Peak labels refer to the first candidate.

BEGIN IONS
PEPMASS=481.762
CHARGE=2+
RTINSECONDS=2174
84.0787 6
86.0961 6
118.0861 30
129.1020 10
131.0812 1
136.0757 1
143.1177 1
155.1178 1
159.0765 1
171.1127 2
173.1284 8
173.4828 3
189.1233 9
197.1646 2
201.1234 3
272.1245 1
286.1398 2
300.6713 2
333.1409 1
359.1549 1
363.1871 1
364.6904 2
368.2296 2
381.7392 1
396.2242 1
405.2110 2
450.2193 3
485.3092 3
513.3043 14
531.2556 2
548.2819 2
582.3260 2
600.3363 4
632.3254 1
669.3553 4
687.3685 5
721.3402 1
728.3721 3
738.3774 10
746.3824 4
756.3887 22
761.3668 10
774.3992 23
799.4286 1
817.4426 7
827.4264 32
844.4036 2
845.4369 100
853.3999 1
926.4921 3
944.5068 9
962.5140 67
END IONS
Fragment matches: [(845.4369, "b9"), (962.5140, "precursor"), (827.4264, "b9-H2O"), (118.0861, "y1"), (774.3992, "b8"), (756.3887, "b8-H2O"), (513.3043, "b5"), (189.1233, "y2"), (817.4426, "a9"), (86.0961, "imm L/I"), (687.3685, "b7"), (600.3363, "b6"), (669.3553, "b7-H2O"), (485.3092, "a5"), (450.2193, "y5"), (171.1127, "y2-H2O"), (582.3260, "b6-H2O"), (300.6713, "b6^2+"), (286.1398, "internal IGD"), (131.0812, "internal SA-CO"), (159.0765, "internal SA"), (721.3402, "y8"), (333.1409, "internal SSSA"), (272.1245, "internal GDV"), (359.1549, "internal GDVS"), (396.2242, "b4-H2O"), (363.1871, "y4")]
Rank 1: KIGDVSSSAV
Assignment confidence: 0.99
Formula: C40H71N11O16 | Backbone bonds with an ion: 6 of 9 | Protein's organism: Homo sapiens | Neutral mass: 961.509 Da | Order not fixed by the main ion series: K1-I2, G3-V5

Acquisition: The sample material stems from Homo sapiens. The spectra come from peptides that were not subjected to protease digestion. MS instrument: Orbitrap Fusion.